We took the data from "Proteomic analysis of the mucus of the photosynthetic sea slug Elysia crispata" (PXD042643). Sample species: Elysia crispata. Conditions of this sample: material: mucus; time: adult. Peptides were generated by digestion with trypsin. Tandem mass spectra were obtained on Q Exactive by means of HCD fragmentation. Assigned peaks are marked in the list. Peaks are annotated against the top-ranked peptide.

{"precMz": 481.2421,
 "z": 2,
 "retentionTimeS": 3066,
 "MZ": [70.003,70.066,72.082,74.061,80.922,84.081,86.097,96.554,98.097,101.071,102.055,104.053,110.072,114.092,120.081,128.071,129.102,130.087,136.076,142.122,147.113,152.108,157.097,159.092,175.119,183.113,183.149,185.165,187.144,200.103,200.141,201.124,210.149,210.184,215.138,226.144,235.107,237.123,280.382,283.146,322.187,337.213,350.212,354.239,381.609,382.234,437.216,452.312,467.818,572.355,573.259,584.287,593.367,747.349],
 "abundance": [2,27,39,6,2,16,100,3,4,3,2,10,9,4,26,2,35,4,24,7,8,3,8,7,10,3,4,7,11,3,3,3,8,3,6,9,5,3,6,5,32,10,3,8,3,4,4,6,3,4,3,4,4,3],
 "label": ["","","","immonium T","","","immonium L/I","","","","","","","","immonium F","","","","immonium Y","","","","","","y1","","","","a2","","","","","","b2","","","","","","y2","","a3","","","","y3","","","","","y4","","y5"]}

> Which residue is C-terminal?
Arginine (R)

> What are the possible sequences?
LTYFDFR (high)

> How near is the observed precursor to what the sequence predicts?
The theoretical value, m/z 481.2425, yields a relative error of -0.9 ppm.

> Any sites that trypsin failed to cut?
Zero missed sites.

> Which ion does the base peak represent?
The ion immonium L/I gives the peak at m/z 86.097; it corresponds to the immonium ion of leucine or isoleucine.

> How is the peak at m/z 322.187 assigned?
It is y2 at m/z 322.187: the last 2 residues (FR), charge 1+.